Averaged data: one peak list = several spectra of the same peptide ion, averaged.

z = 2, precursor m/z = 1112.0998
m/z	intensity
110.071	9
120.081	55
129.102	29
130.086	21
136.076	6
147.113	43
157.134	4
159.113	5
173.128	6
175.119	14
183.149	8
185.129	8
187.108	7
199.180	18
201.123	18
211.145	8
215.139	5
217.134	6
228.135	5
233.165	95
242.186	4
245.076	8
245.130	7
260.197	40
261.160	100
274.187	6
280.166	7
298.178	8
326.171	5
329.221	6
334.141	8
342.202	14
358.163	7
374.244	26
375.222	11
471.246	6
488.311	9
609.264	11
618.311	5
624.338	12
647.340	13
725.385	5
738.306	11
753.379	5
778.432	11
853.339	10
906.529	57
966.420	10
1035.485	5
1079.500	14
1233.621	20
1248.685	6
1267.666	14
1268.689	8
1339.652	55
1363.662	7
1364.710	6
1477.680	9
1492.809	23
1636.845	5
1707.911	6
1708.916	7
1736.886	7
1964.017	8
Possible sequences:
#1 FILLDEPFAGVDPISVIDIK with a sodium ion in place of a proton (+21.982 Da); the site is not settled (99%)
Fragment matches:
m/z 120.081: Imm-F
m/z 129.102: y1-H2O
m/z 130.086: y1-NH3
m/z 147.113: y1
m/z 159.113: SV-CO internal
m/z 173.128: IS-CO internal
m/z 183.149: PI-CO internal
m/z 187.108: SV internal
m/z 201.123: IS internal
m/z 211.145: PI internal
m/z 217.134: PF-CO internal
m/z 228.135: AGV internal
m/z 233.165: a2
m/z 242.186: y2-H2O
m/z 245.130: PF internal
m/z 260.197: y2
m/z 261.160: b2
m/z 280.166: PIS-H2O internal
m/z 298.178: PIS internal
m/z 326.171: DPI internal
m/z 342.202: IDI internal
m/z 374.244: b3
m/z 375.222: y3
m/z 488.311: y4
m/z 624.338: b5
m/z 725.385: a6
m/z 753.379: b6
m/z 1339.652: b12
m/z 1636.845: b15
m/z 1736.886: y16
m/z 1964.017: b18

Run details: Biological source: Escherichia coli. How were the ions fragmented? By HCD.